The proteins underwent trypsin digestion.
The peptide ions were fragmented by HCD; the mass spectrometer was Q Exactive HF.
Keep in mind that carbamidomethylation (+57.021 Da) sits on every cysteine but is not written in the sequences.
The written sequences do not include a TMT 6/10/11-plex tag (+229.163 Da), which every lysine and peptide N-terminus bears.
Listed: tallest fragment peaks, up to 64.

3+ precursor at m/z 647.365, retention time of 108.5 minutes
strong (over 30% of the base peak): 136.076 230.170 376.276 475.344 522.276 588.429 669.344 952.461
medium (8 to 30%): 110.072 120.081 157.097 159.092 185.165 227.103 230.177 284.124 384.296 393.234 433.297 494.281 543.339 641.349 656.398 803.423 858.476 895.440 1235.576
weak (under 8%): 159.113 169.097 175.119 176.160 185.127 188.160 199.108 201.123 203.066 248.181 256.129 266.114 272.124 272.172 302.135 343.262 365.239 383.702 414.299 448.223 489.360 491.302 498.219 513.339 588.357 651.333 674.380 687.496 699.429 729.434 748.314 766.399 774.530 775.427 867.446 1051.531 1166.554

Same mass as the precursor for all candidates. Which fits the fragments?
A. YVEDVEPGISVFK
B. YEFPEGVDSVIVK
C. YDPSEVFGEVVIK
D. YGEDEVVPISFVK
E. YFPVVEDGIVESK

Answer: B, YEFPEGVDSVIVK. Matched fragment ions of the b and y series: 2 for A, 13 for B, 5 for C, 3 for D and 2 for E.

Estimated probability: 99%
Marked peaks: y1 at 376.276 | y2 at 475.344 | y3 at 588.429 | y4 at 687.496 | y5 at 774.530 | b1 at 393.234 | b2 at 522.276 | b3 at 669.344 | b4 at 766.399 | b5 at 895.440 | b6 at 952.461 | b7 at 1051.531 | b8 at 1166.554 | b3-H2O at 651.333 | b9-H2O at 1235.576 | a1 at 365.239 | a2 at 494.281 | a5 at 867.446 | internal GV at 157.097 | internal PE-CO at 199.108 | internal DS at 203.066 | internal PE at 227.103 | internal PEG-H2O at 266.114 | internal GVD at 272.124 | internal PEG at 284.124 | internal VDS at 302.135 | internal PEGVD at 498.219 | imm(F) at 120.081 | imm(Y) at 136.076 | whole tag at 230.170